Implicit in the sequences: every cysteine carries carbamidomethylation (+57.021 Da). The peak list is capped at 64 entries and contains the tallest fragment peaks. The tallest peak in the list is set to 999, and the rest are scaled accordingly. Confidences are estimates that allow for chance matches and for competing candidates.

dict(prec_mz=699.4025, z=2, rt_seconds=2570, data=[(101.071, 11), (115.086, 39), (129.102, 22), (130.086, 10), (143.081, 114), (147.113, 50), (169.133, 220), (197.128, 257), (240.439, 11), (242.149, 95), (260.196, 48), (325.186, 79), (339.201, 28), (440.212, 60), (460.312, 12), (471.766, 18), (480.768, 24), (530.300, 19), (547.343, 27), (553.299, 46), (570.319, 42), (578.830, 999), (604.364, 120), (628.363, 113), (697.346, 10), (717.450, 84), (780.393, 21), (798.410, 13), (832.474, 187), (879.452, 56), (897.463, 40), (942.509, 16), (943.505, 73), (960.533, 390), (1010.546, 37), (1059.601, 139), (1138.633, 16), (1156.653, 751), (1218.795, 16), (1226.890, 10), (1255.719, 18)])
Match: AAVPVQDLGSTVIK 99%
Modified residues: none; Chemical formula: C62H108N16O20; Calculated monoisotopic mass: 1396.7926 Da; Protein: Acetyl-CoA acetyltransferase, cytosolic (ACAT2, Q9BWD1); Location: 26-39; Organism: Homo sapiens; Neutral mass: 1396.790 Da
Assigned peaks: 101.071 = Imm-Q | 115.086 = a2 | 129.102 = y1-H2O | 130.086 = y1-NH3 | 143.081 = b2 | 147.113 = y1 | 169.133 = internal VP-CO | 197.128 = internal VP | 242.149 = b3 | 260.196 = y2 | 325.186 = internal PVQ | 339.201 = b4 | 440.212 = internal PVQD | 460.312 = y4 | 471.766 = y9-H2O(2+) | 480.768 = y9(2+) | 530.300 = y10(2+) | 547.343 = y5 | 553.299 = internal PVQDL | 570.319 = y11-NH3(2+) | 578.830 = y11(2+) | 604.364 = y6 | 628.363 = y12(2+) | 717.450 = y7 | 832.474 = y8 | 943.505 = y9-NH3 | 960.533 = y9 | 1059.601 = y10 | 1138.633 = y11-H2O | 1156.653 = y11 | 1255.719 = y12

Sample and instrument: The sample derives from Homo sapiens. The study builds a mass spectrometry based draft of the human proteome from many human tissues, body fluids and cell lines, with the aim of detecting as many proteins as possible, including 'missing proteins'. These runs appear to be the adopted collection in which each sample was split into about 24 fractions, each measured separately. Fragmentation: HCD.